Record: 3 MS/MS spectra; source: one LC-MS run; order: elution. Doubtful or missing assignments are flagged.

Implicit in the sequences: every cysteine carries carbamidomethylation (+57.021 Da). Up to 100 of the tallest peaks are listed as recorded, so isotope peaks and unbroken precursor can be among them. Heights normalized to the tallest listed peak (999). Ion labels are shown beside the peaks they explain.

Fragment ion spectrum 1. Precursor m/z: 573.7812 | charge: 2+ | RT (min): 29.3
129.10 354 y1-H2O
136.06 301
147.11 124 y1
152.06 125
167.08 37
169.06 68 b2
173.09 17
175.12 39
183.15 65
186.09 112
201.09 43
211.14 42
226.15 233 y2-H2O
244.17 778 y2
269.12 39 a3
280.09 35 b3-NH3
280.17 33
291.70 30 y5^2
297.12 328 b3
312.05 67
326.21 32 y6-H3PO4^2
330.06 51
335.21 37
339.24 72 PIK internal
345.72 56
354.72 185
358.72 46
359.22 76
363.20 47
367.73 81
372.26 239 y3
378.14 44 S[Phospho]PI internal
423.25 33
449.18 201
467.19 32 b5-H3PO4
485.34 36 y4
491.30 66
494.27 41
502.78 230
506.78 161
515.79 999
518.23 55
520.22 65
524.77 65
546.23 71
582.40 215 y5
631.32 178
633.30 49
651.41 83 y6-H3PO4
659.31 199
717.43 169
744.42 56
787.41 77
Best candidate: [Gln->pyro-Glu]-QGQTS[Phospho]PIKPK, 98%
Molecular formula: C47H80N13O18P | Backbone bonds with an ion: 7 of 9 | Residues whose order the peaks leave open: Q1-G2, T4-S5

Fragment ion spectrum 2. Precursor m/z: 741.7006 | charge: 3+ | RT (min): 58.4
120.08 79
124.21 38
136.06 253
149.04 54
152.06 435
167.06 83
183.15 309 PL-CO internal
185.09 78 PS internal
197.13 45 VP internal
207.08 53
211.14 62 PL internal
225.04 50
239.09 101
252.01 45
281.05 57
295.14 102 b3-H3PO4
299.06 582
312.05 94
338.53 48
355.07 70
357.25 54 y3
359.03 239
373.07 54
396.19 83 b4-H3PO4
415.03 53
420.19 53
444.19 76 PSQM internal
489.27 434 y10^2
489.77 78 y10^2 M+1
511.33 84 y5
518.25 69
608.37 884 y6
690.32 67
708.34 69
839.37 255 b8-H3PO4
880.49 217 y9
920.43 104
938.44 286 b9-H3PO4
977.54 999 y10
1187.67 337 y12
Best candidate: S[Phospho]PQTPSQMVPLPSANPPGPLK, 50%; else SPQT[Phospho]PSQMVPLPSANPPGPLK, 35%; else SPQTPS[Phospho]QMVPLPSANPPGPLK, 15%
The fragments leave the site open.

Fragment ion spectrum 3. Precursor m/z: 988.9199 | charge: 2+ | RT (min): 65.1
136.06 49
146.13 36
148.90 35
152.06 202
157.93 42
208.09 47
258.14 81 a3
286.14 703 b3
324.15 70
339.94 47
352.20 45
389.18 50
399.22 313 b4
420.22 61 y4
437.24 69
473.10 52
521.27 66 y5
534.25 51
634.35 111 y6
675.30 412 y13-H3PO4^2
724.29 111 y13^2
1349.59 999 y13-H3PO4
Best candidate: DGLLMPSMS[Phospho]ESDLTTSGR, 30%; else DGLLMPSMSES[Phospho]DLTTSGR, 30%; else DGLLMPS[Phospho]MSESDLTTSGR, 25%
The fragments leave the site open.

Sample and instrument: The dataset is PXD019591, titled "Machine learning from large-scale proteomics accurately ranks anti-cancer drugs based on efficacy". organism=Homo sapiens. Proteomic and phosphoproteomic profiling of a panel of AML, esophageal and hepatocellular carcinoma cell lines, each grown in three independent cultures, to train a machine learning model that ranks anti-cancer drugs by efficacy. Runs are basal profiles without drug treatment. Conditions of this sample: material: cancer cell line. Proteins were cut into peptides with trypsin. The peptides were measured on Q Exactive Plus.